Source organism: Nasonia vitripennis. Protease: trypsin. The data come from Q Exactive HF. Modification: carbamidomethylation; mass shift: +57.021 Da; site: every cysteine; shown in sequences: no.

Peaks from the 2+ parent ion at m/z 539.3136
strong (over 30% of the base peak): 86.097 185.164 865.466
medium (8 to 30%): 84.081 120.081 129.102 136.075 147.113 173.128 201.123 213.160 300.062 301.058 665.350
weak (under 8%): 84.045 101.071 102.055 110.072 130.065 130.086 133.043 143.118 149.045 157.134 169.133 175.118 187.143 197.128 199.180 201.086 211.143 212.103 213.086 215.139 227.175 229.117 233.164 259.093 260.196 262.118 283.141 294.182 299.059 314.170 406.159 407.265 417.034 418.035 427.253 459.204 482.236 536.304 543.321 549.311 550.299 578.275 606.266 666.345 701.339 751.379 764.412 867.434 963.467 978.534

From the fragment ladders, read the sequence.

With m/z 539.3136 and charge 2+, the precursor has a neutral mass of 1076.613 Da.

y series read C-terminus first; origin at water plus a proton (19.018):
y1 147.113: +128.095 = K
y2 260.196: +113.083 = L/I
y3 407.265: +147.069 = F
y4 536.304: +129.039 = E
y5 665.350: +129.046 = E
y6 764.412: +99.062 = V
y7 865.466: +101.054 = T
Subtract the last y ion from the whole peptide (MH+): 212.15 = a gap that fits L/I + V (order open)

Together the steps give <gap 212.15>TVEEFLK, with each open stretch written as its mass. Read L as L or I.

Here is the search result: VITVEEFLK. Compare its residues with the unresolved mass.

The gap of 212.15 is VI, calculated 212.152.
The peptide's calculated mass is 1076.612 Da.

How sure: 0.99
Identified fragments:
mz,ion
86.097,imm. L/I
185.164,a2
865.466,y7
120.081,imm. F
213.160,b2
129.102,y1-H2O
147.113,y1
665.350,y5
173.128,internal-TV-CO
84.081,imm. K-NH3
201.123,internal-TV
130.086,y1-NH3
84.045,imm. E-H2O
407.265,y3
764.412,y6
102.055,imm. E
215.139,internal-IT
197.128,internal-IT-H2O
260.196,y2
536.304,y4
187.143,internal-IT-CO
406.159,internal-EEF
229.117,internal-VE
259.093,internal-EE